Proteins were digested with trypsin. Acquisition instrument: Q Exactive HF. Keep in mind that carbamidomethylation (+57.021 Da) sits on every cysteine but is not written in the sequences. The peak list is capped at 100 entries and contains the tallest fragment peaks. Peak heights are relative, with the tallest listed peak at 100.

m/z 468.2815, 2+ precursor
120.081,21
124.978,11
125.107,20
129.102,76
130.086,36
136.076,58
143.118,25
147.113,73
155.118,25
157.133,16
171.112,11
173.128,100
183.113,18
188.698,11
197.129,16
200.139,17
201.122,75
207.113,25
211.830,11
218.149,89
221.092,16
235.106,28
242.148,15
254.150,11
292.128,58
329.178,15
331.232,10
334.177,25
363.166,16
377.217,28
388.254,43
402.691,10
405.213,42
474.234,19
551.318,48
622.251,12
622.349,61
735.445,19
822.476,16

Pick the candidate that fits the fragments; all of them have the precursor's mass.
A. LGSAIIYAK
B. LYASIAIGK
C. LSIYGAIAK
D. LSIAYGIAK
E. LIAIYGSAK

Pick D, LSIAYGIAK. Matching b and y ions: 5 for A, 3 for B, 7 for C, 9 for D and 3 for E.

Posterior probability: 99%
Ions assigned: [(129.102, "y1-H2O"), (130.086, "y1-NH3"), (136.076, "immonium Y"), (143.118, "internal GI-CO"), (147.113, "y1"), (171.112, "internal GI"), (173.128, "a2"), (183.113, "b2-H2O"), (200.139, "y2-H2O"), (201.122, "b2"), (207.113, "internal AY-CO"), (218.149, "y2"), (221.092, "internal YG"), (235.106, "internal AY"), (242.148, "internal GIA"), (292.128, "internal AYG"), (331.232, "y3"), (334.177, "internal YGI"), (388.254, "y4"), (405.213, "internal IAYG"), (551.318, "y5"), (622.349, "y6"), (735.445, "y7"), (822.476, "y8")]